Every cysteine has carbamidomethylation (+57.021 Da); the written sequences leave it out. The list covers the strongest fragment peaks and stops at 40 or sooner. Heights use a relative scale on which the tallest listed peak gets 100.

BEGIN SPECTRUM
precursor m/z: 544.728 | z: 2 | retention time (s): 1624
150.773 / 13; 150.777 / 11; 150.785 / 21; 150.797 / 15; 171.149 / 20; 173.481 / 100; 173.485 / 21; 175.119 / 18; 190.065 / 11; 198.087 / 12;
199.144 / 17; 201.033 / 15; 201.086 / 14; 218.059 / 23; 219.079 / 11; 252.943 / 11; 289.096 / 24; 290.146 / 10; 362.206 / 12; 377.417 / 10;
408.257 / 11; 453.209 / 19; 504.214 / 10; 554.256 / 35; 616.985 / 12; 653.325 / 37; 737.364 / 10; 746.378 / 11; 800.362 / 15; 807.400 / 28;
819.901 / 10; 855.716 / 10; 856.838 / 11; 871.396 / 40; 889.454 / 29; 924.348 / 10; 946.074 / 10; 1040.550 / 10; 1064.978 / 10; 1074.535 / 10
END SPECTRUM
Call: GCAM[+15.9949]VTYDR, very strong
Intensity explained: 36%
Backbone bonds with an ion: 7 of 8
Taxon: Chlamydomonas reinhardtii
Order not shown by the fragments: G1-C2
Annotation:
175.119,y1
190.065,a2
218.059,b2
289.096,b3
290.146,y2
453.209,y3
554.256,y4
653.325,y5
800.362,y6
807.400,y7-CH4SO
871.396,y7

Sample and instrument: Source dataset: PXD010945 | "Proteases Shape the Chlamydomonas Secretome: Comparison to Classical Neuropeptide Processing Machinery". In terms of species, the sample is from Chlamydomonas reinhardtii. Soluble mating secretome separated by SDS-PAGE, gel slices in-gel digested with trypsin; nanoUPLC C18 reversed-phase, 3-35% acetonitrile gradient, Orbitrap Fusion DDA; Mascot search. Conditions of this sample: material: soluble secretome of mating gametes; extract: SDS-PAGE gel slice, tryptic digest. The proteins had been digested by trypsin. Measured on Orbitrap Fusion (HCD).